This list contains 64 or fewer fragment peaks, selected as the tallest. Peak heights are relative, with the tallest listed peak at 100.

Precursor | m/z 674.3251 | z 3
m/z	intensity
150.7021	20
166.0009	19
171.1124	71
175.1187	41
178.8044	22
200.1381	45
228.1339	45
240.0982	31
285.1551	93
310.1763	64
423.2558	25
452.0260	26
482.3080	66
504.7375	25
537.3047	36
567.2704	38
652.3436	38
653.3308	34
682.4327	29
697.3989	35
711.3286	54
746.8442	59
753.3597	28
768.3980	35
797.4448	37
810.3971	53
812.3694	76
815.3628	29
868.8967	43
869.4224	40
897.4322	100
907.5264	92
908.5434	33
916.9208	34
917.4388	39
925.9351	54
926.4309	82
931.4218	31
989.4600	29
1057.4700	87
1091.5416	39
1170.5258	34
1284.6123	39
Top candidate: GLNLMAHNLC(cam)SGTDNIYK (99%)
Error: +1.4 ppm | Matched intensity: 56% | Backbone bonds with an ion: 13 of 17 | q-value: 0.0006 | Measured neutral mass: 2019.953 Da | Peptide ends: one end was not made by the enzyme | Order not shown by the fragments: G1-L2, G12-D14, Y17-K18
Marked peaks:
171.1124 → b2+
200.1381 → internal LN-CO
228.1339 → internal LN
285.1551 → b3+
310.1763 → y2+
423.2558 → y3+
537.3047 → y4+
711.3286 → y12++
746.8442 → y13++
810.3971 → y7+
812.3694 → y14++
868.8967 → y15++
897.4322 → y8+
916.9208 → y16-H2O++
925.9351 → y16++
926.4309 → y16++ 13C
1057.4700 → y9+
1170.5258 → y10+
1284.6123 → y11+

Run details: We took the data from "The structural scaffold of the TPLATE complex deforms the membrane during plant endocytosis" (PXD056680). Sampled organism(s): Arabidopsis thaliana. Cleavage enzyme: trypsin.